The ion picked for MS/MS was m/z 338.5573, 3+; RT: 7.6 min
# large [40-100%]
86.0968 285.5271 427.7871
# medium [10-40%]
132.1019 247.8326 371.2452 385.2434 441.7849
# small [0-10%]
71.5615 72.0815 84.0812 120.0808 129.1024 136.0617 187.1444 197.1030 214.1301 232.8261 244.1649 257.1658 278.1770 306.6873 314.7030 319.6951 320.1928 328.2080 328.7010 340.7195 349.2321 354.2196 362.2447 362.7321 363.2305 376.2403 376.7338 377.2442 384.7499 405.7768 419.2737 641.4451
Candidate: GRKGRTLLL (99%)
Modifications: none
Formula: C44H84N16O11
Intensity explained: 46%
Backbone bonds with an ion: 5 of 8
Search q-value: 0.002
Protein: WD repeat and FYVE domain-containing protein 1 (WDFY1, Q8IWB7)
Organism: Homo sapiens
Observed mass: 1012.650 Da
Order not fixed by the main ion series: G1-R2, K3-R5
Ions assigned: 84.0812 imm(K-NH3) | 86.0968 imm(L/I) | 132.1019 y1 | 197.1030 b2-NH3 | 214.1301 b2 | 278.1770 b5²⁺ | 319.6951 b6-H2O²⁺ | 328.2080 y6-NH3²⁺ | 328.7010 b6²⁺ | 376.2403 b7-H2O²⁺ | 376.7338 b7-NH3²⁺ | 385.2434 b7²⁺ | 441.7849 b8²⁺

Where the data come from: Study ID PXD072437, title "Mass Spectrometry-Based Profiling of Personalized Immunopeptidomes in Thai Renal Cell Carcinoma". The sample originates from Homo sapiens. The sample: material: kidney tumour tissue; clinical group: renal cell carcinoma; extract: HLA class I immunopeptides (W6/32 immunoprecipitation); fraction: 3. No enzymatic digestion preceded the measurement of these peptides. Tandem mass spectra were obtained on Q Exactive HF.